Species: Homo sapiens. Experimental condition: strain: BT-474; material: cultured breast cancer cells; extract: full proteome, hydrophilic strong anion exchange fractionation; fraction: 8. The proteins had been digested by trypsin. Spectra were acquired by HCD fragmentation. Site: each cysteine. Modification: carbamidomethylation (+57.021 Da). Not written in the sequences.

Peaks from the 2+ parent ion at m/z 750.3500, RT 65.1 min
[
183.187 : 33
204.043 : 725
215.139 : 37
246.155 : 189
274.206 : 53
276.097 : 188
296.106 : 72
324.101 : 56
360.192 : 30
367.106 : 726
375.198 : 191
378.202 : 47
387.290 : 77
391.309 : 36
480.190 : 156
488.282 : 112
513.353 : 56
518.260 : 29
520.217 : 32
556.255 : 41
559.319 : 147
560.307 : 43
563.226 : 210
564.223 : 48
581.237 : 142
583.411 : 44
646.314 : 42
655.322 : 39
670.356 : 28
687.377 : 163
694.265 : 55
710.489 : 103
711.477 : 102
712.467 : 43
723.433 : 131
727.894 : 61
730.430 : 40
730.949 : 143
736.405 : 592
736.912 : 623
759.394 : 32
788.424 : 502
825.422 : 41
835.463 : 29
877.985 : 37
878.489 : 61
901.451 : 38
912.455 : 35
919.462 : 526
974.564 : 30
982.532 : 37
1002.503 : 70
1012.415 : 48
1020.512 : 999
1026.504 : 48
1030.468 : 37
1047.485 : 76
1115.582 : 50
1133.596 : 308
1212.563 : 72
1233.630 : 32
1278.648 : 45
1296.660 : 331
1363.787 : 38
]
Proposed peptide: (+43.01)-CYLTMTQALEAR - 0.99
Elemental formula: C62H102N18O21S2 | Theoretical neutral mass: 1498.6908 Da | Precursor mass error: -3.6 ppm | Intensity explained: 64% | Bonds covered: 10 of 11 | Taxon: Homo sapiens | Measured neutral mass: 1498.685 Da
Peak labels: 1020.512 y9; 367.106 b2; 204.043 b1; 919.462 y8; 788.424 y7; 1296.660 y11; 1133.596 y10; 563.226 b4-H2O; 375.198 y3; 246.155 y2; 687.377 y6; 480.190 b3; 559.319 y5; 581.237 b4; 488.282 y4; 1002.503 y9-H2O; 694.265 b5-H2O; 1115.582 y10-H2O; 1012.415 b8; 378.202 int(YLT); 1278.648 y11-H2O; 901.451 y8-H2O; 215.139 int(LT); 360.192 int(YLT-H2O); 670.356 y6-NH3